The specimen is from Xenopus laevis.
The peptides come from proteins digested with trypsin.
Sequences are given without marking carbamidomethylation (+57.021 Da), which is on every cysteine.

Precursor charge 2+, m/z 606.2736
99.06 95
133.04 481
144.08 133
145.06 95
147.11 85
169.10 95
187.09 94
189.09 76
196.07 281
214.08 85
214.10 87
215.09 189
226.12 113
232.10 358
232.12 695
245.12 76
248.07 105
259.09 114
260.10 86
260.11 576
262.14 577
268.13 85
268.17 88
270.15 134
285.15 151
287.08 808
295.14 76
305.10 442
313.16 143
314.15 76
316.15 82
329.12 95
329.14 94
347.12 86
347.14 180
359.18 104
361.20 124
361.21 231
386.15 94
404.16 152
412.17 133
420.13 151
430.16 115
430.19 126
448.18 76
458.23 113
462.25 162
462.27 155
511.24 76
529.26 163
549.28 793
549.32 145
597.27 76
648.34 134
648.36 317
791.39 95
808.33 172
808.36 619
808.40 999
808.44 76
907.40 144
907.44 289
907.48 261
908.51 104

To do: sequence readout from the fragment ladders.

Precursor neutral mass is 1210.533 Da (m/z 606.2736, charge state 2+).

Beginning at water plus a proton (19.018), read the y ions from the C-terminus:
y1 147.11: +128.09 = K
y2 262.14: +115.03 = D
y3 361.21: +99.07 = V
y4 462.25: +101.04 = T
y5 549.28: +87.03 = S
y6 648.36: +99.08 = V
y7 808.40: +160.04 = C(+57.02)
How far from the last y ion to MH+? 403.14 = a stretch that the mass alone does not identify

For the b series, read from the N-terminus and start from a proton (1.007):
b2 145.06: +144.05 = a gap, perhaps G + S
b3 305.10: +160.04 = C(+57.02)
b4 404.16: +99.06 = V

What the steps support is <gap 144.05>CVCVSTVDK; they leave the rest open.

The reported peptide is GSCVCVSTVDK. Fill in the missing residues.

The gap of 144.05 is GS, calculated 144.053.
Whole peptide: calculated 1210.532 Da, measured 1210.533.

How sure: 0.99
Fragment assignments:
808.40 y7
287.08 b3-H2O
549.28 y5
262.14 y2
133.04 imm C(cam)
305.10 b3
648.36 y6
907.44 y8
361.21 y3
347.14 int SCV
462.25 y4
404.16 b4
420.13 int CVC
359.18 int VCV
145.06 b2
791.39 y7-NH3
386.15 b4-H2O
147.11 y1
316.15 int TVD
597.27 p-H2O(2+)
245.12 y2-NH3